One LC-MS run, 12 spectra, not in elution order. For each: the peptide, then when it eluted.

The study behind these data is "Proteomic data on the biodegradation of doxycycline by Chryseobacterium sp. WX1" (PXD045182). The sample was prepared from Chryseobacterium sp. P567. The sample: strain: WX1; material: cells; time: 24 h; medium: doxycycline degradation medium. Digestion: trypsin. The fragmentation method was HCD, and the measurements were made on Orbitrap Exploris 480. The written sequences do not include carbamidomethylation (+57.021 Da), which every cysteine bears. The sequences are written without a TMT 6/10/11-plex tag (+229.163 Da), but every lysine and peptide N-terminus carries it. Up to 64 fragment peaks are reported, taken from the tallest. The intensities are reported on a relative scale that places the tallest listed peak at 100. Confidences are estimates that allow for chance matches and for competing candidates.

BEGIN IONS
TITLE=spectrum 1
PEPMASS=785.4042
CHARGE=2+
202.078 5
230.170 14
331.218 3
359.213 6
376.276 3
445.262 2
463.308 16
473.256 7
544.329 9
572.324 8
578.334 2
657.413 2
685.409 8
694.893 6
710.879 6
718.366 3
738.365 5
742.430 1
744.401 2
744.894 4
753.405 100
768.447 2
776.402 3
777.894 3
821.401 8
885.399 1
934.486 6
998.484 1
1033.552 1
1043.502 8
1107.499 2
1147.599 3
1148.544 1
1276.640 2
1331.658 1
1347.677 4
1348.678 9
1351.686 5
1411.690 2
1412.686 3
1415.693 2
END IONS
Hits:
#1 ENVLM(+15.99)CDSK (0.99)
Assignments:
230.17,tag ion
331.22,a1
359.21,b1
376.28,y1
445.26,a2
463.31,y2
473.26,b2
544.33,a3
572.32,b3
578.33,y3
657.41,a4
685.41,b4
738.37,y4
753.41,prec-CH4SO(2+)
768.45,b5-CH4SO
776.40,prec-H2O(2+)
821.40,y5-CH4SO
885.40,y5
934.49,y6-CH4SO
998.48,y6
1033.55,y7-CH4SO
1043.50,b7-CH4SO
1107.50,b7
1147.60,y8-CH4SO
Elution time: 22.4 minutes

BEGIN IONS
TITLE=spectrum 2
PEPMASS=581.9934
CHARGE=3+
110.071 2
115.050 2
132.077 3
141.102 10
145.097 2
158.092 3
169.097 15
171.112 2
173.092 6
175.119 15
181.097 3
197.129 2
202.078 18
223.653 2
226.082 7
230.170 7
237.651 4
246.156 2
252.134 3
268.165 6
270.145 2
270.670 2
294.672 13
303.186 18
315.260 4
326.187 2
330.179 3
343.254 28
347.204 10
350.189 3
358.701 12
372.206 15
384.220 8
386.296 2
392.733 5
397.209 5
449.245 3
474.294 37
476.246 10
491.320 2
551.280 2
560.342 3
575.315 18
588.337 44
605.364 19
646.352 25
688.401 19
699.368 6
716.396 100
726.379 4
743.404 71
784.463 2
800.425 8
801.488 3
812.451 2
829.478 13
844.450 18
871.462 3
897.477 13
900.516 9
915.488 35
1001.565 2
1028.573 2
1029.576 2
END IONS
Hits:
#1 LMNQIATPAVETAR (0.99)
Assignments:
141.10,internal PA-CO
145.10,internal AT-CO
158.09,y1-NH3
169.10,internal PA
171.11,internal AV
173.09,internal AT
175.12,y1
230.17,tag ion
246.16,y2
252.13,internal ATP-H2O
268.17,internal PAV
270.15,internal ATP
315.26,a1
330.18,y3-NH3
343.25,b1
347.20,y3
372.21,y7(2+)
397.21,internal PAVE
449.25,y9-H2O(2+)
474.29,b2
476.25,y4
560.34,a3
575.32,y5
588.34,b3
646.35,y6
688.40,a4
699.37,b4-NH3
716.40,b4
726.38,y7-NH3
743.40,y7
801.49,a5
812.45,b5-NH3
829.48,b5
844.45,y8
897.48,y9-H2O
900.52,b6
915.49,y9
1001.57,b7
1028.57,y10
1029.58,y10+i
Elution time: 31.4 minutes

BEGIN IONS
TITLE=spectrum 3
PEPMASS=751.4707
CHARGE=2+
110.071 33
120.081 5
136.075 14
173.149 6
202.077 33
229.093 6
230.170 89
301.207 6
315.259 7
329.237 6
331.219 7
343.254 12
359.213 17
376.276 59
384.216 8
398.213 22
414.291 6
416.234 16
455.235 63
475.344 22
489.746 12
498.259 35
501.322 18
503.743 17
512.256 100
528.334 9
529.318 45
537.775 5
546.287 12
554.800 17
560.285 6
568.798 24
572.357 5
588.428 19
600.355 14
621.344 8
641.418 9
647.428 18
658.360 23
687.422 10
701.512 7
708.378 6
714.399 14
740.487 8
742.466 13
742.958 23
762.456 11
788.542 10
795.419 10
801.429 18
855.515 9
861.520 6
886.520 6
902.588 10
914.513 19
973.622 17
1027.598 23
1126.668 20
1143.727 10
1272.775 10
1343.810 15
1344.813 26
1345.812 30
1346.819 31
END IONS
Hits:
#1 EGIANSILVK (0.99)
Assignments:
230.17,tag ion
331.22,a1
359.21,b1
376.28,y1
416.23,b2
475.34,y2
501.32,a3
529.32,b3
572.36,a4
588.43,y3
600.36,b4
701.51,y4
714.40,b5
742.47,prec-H2O(2+)
742.96,prec-NH3(2+)
788.54,y5
801.43,b6
886.52,a7
902.59,y6
914.51,b7
973.62,y7
1027.60,b8
1126.67,b9
1143.73,y9
Elution time: 34.5 minutes

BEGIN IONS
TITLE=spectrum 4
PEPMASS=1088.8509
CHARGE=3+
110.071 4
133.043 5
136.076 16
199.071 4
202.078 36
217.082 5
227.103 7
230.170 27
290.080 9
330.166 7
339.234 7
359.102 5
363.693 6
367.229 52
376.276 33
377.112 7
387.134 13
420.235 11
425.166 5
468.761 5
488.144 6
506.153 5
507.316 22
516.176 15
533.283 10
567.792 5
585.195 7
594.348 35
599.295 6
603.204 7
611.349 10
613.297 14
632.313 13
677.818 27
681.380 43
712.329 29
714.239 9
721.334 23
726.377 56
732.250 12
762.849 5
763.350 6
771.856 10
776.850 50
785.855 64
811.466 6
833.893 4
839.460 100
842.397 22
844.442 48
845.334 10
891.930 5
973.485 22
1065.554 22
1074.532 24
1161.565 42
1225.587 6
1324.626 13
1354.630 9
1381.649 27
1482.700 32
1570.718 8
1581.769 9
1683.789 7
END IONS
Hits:
#1 HPFDLPECESELVTGYSTEYSSMK (0.99)
Assignments:
110.07,imm H
133.04,imm C(cam)
136.08,imm Y
199.07,internal ES-H2O
217.08,internal ES
227.10,internal PE
230.17,tag ion
290.08,internal EC
330.17,internal SEL
339.23,a1
359.10,internal CES-H2O
363.69,b4(2+)
367.23,b1
376.28,y1
377.11,internal CES
387.13,internal PEC
420.24,b5(2+)
468.76,b6(2+)
506.15,internal ECES
507.32,y2
516.18,internal PECE
533.28,b7(2+)
594.35,y3
603.20,internal PECES
611.35,b3
613.30,b8(2+)
677.82,b9(2+)
681.38,y4
712.33,b10-H2O(2+)
721.33,b10(2+)
726.38,b4
732.25,internal PECESE
776.85,b11-H2O(2+)
785.86,b11(2+)
811.47,a5
839.46,b5
842.40,b12(2+)
844.44,y5
891.93,b13(2+)
973.49,y6
1065.55,b7
1074.53,y7
1161.57,y8
1225.59,b8
1324.63,y9
1354.63,b9
1381.65,y10
1482.70,y11
1581.77,y12
1683.79,b12
Elution time: 38.1 minutes

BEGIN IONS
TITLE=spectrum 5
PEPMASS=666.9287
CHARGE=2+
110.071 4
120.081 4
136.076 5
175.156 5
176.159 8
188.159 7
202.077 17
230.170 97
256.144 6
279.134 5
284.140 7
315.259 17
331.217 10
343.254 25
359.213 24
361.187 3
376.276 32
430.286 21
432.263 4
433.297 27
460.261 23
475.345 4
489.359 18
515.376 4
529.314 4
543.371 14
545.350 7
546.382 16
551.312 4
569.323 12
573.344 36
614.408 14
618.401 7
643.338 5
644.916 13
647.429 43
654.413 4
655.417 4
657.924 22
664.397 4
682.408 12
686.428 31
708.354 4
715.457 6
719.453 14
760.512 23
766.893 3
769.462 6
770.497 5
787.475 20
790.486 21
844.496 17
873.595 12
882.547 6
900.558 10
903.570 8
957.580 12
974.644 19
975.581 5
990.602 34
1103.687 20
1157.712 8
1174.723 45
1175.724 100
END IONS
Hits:
#1 ETLITLGK (0.99)
Assignments:
230.17,tag ion
331.22,a1
359.21,b1
376.28,y1
432.26,a2
433.30,y2
460.26,b2
545.35,a3
546.38,y3
573.34,b3
647.43,y4
657.92,prec-H2O(2+)
686.43,b4
760.51,y5
769.46,b5-H2O
787.48,b5
873.60,y6
882.55,b6-H2O
900.56,b6
957.58,b7
974.64,y7
Elution time: 34.3 minutes

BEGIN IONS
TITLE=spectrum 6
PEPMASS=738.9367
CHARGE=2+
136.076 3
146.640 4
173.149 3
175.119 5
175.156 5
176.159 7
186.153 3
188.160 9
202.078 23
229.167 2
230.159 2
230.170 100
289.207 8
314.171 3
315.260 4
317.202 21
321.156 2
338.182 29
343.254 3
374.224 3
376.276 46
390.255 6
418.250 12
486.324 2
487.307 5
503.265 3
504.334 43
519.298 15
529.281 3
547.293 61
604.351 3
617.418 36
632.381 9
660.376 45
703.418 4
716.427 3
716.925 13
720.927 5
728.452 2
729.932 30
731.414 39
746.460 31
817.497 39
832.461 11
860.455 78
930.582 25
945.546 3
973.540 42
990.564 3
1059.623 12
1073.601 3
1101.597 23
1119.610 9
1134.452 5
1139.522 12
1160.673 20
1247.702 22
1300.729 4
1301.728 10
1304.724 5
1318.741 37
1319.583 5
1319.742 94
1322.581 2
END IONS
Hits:
#1 STELAEIQK (0.99)
Assignments:
230.17,tag ion
289.21,a1
314.17,internal ELA
317.20,b1
376.28,y1
390.26,a2
418.25,b2
486.32,y2-H2O
487.31,y2-NH3
504.33,y2
519.30,a3
529.28,b3-H2O
547.29,b3
617.42,y3
632.38,a4
660.38,b4
703.42,a5
728.45,y4-H2O
729.93,prec-H2O(2+)
731.41,b5
746.46,y4
817.50,y5
832.46,a6
860.46,b6
930.58,y6
945.55,a7
973.54,b7
1059.62,y7
1073.60,a8
1101.60,b8
1160.67,y8
Elution time: 27.3 minutes

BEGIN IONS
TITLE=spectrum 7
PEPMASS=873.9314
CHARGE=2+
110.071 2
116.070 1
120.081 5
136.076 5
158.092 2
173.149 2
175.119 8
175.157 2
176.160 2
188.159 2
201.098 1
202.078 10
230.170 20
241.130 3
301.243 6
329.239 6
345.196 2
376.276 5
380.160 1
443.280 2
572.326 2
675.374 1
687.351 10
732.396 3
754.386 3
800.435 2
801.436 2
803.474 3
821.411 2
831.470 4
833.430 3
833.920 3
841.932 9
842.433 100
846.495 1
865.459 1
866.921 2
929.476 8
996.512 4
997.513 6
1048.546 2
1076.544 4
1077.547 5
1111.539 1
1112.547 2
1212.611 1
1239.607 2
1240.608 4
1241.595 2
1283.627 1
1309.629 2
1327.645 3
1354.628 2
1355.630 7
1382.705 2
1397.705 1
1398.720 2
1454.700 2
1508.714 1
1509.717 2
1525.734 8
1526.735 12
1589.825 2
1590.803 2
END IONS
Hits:
#1 VNEDLEFYSVM(+15.99)R (0.99)
Assignments:
120.08,imm F
136.08,imm Y
158.09,y1-NH3
175.12,y1
230.17,tag ion
301.24,a1
329.24,b1
443.28,b2
572.33,b3
687.35,b4
754.39,y6-CH4SO
800.44,b5
801.44,b5+i
841.93,prec-CH4SO(2+)
929.48,b6
996.51,y8-CH4SO
1048.55,a7
1076.54,b7
1111.54,y9-CH4SO
1239.61,b8
1354.63,y11-CH4SO
Elution time: 32.6 minutes

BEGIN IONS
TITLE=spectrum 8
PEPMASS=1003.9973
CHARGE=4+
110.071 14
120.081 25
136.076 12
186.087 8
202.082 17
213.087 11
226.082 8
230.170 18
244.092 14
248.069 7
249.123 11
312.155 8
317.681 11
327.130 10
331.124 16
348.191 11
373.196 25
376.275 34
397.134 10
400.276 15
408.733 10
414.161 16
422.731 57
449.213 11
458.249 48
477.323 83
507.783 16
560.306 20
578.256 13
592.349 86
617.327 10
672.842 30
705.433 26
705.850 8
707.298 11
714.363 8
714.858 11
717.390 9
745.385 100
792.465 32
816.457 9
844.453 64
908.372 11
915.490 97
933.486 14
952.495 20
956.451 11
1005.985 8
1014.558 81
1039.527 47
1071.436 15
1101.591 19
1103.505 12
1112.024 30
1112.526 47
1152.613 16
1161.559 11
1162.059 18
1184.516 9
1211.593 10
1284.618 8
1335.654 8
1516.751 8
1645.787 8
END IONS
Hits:
#1 GICGQVAVSNETFVVPDVHEESNYLSCSIDTK (0.99)
Assignments:
110.07,imm H
120.08,imm F
136.08,imm Y
186.09,internal GQ
202.08,internal SN
213.09,internal PD
226.08,internal NE-H2O
230.17,tag ion
244.09,internal NE
248.07,internal SC
249.12,internal TF
312.16,internal VPD
331.12,internal SNE
348.19,internal TFV
376.28,y1
400.28,b2
449.21,internal PDVH
477.32,y2
560.31,b3
578.26,internal PDVHE
592.35,y3
617.33,b4
705.43,y4
707.30,internal PDVHEE
717.39,a5
745.39,b5
792.47,y5
816.46,a6
844.45,b6
915.49,b7
952.50,y6
956.45,y14(2+)
1005.99,y15(2+)
1014.56,b8
1039.53,y7
1101.59,b9
1103.51,y17-NH3(2+)
1112.02,y17(2+)
1112.53,y17(2+)+i
1152.61,y8
1161.56,y18(2+)
1162.06,y18(2+)+i
1284.62,y20(2+)
1516.75,y11
1645.79,y12
Elution time: 38.3 minutes

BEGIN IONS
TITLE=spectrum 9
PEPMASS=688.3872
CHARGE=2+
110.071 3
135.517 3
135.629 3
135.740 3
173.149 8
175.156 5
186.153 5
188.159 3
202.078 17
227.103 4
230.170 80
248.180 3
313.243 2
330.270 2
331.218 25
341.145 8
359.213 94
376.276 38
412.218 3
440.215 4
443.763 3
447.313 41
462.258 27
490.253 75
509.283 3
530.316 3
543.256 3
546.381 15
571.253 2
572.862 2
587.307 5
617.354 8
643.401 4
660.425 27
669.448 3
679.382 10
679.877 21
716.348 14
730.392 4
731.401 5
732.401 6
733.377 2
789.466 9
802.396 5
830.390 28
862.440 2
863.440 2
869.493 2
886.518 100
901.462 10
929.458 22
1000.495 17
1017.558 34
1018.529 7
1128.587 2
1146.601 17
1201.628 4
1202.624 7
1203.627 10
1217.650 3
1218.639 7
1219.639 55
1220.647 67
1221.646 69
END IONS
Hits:
#1 EMPENVAK (0.99)
Assignments:
227.10,internal PE
230.17,tag ion
331.22,a1
341.15,internal PEN
359.21,b1
376.28,y1
440.22,internal PENV
443.76,y6(2+)
447.31,y2
462.26,a2
490.25,b2
509.28,y7(2+)
546.38,y3
587.31,b3
643.40,y4-NH3
660.43,y4
679.38,prec-H2O(2+)
679.88,prec-NH3(2+)
716.35,b4
789.47,y5
802.40,a5
830.39,b5
869.49,y6-NH3
886.52,y6
901.46,a6
929.46,b6
1000.50,b7
1017.56,y7
Elution time: 22.3 minutes

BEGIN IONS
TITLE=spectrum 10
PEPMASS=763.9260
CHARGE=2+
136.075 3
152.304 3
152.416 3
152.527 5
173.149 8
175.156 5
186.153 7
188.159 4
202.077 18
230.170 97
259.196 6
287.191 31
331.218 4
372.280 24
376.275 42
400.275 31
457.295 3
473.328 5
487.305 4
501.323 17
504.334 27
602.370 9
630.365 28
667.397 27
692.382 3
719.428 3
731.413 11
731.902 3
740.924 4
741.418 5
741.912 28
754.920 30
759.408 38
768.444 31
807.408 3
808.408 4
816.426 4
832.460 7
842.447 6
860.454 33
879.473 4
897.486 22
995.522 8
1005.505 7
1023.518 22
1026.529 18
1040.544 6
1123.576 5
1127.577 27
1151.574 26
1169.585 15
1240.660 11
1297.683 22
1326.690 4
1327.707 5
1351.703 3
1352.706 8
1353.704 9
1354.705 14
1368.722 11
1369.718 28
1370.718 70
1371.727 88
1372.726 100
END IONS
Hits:
#1 GLTEETYQK (0.99)
Assignments:
136.08,imm Y
230.17,tag ion
259.20,a1
287.19,b1
372.28,a2
376.28,y1
400.28,b2
473.33,a3
487.31,y2-NH3
501.32,b3
504.33,y2
602.37,a4
630.37,b4
667.40,y3
731.41,a5
754.92,prec-H2O(2+)
759.41,b5
768.44,y4
832.46,a6
842.45,b6-H2O
860.45,b6
879.47,y5-H2O
897.49,y5
995.52,a7
1005.51,b7-H2O
1023.52,b7
1026.53,y6
1123.58,a8
1127.58,y7
1151.57,b8
1240.66,y8
Elution time: 22.5 minutes

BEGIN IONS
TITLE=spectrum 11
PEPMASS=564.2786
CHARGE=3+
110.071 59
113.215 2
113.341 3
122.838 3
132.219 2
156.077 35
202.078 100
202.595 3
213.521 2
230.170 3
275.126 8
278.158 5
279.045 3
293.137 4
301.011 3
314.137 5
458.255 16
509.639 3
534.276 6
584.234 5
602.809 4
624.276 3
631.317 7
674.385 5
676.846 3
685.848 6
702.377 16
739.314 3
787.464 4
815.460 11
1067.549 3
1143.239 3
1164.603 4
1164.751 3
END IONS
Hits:
#1 GNGPFLHDHGHHH (0.85)
#2 GNGPFIHDHGHHH (0.15)
Assignments for the leading candidate:
110.07,imm H
156.08,y1
230.17,tag ion
275.13,y2-H2O
293.14,y2
458.26,b3
534.28,b8(2+)
602.81,b9(2+)
624.28,y5
631.32,b10(2+)
674.39,a5
702.38,b5
787.46,a6
815.46,b6
1067.55,b8
Elution time: 8.9 minutes

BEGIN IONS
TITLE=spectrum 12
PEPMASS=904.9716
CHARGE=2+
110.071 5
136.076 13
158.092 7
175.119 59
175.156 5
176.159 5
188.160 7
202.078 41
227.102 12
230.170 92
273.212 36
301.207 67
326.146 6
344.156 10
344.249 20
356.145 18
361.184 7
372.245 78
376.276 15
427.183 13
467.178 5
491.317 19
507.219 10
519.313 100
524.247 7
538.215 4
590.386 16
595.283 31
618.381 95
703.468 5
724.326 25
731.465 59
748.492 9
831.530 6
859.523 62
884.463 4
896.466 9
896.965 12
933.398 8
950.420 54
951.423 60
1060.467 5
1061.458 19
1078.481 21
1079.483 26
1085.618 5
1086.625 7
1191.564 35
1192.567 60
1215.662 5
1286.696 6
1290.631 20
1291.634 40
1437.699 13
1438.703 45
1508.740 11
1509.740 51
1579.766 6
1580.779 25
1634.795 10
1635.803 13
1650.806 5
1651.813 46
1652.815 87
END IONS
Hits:
#1 AAFVIQPEEAYGER (0.99)
Assignments:
136.08,imm Y
158.09,y1-NH3
175.12,y1
227.10,internal PE
230.17,tag ion
273.21,a1
301.21,b1
344.16,y3-NH3
344.25,a2
356.15,internal PEE
361.18,y3
372.25,b2
427.18,y7(2+)
491.32,a3
507.22,y4-NH3
519.31,b3
524.25,y4
590.39,a4
595.28,y5
618.38,b4
703.47,a5
724.33,y6
731.47,b5
831.53,a6
859.52,b6
896.47,prec-NH3(2+)
896.97,prec-NH3(2+)+i
933.40,y8-NH3
950.42,y8
951.42,y8+i
1060.47,y9-H2O
1061.46,y9-NH3
1078.48,y9
1079.48,y9+i
1085.62,b8
1086.63,b8+i
1191.56,y10
1290.63,y11
1437.70,y12
1508.74,y13
Elution time: 32.6 minutes